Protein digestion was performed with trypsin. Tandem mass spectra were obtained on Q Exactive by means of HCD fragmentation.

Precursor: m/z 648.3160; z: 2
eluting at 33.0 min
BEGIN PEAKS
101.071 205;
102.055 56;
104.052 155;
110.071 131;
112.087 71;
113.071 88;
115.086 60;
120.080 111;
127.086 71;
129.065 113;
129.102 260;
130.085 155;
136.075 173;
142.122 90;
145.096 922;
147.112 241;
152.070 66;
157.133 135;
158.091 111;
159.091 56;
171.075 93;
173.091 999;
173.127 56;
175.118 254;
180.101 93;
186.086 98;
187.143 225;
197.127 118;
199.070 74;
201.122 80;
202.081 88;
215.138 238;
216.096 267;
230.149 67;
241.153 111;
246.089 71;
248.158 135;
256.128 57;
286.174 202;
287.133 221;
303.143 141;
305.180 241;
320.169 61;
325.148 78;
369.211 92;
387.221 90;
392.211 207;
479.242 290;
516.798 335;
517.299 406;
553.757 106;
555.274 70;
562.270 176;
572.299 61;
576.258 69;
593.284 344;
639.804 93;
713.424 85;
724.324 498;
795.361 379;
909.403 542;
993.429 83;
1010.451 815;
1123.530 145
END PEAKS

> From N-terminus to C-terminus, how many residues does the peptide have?
It has 13 residues.

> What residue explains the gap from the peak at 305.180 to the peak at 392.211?
The step is 87.031; serine (S) has residue mass 87.032 and matches it.

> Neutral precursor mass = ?
Multiplying (m/z − 1.00728) by 2 gives a neutral mass of 1294.617 Da.

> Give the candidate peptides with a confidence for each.
* TAITNAMNSSGTK: 0.99

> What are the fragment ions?
147.11 -> y1, 248.16 -> y2, 305.18 -> y3, 392.21 -> y4, 479.24 -> y5, 593.28 -> y6, 724.32 -> y7, 795.36 -> y8, 909.40 -> y9, 1010.45 -> y10, 1123.53 -> y11, 562.27 -> y11^2, 173.09 -> b2, 286.17 -> b3, 387.22 -> b4, 572.30 -> b6, 129.10 -> y1-H2O, 130.09 -> y1-NH3, 230.15 -> y2-H2O, 576.26 -> y6-NH3, 993.43 -> y10-NH3, 553.76 -> y11-NH3^2, 369.21 -> b4-H2O, 555.27 -> b6-NH3, 145.10 -> a2, 639.80 -> precursor-NH3^2, 158.09 -> int NA-CO, 186.09 -> int NA, 187.14 -> int IT-CO, 197.13 -> int IT-H2O, 202.08 -> int NS, 215.14 -> int IT, 216.10 -> int TN, 246.09 -> int MN, 287.13 -> int TNA, 104.05 -> imm M

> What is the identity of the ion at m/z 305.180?
The peak at m/z 305.180 belongs to y3, i.e. the last 3 residues (GTK), charge 1+.

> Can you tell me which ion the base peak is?
The signal at m/z 173.091 corresponds to b2, namely the first 2 residues (TA), charge 1+.

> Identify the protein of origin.
Enoyl-[acyl-carrier-protein] reductase, mitochondrial (bma-mecr-1, A0A0I9R2T9), residues 333 to 345 (not unique: other genes encoding it, 1).

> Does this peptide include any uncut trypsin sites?
No missed cleavages.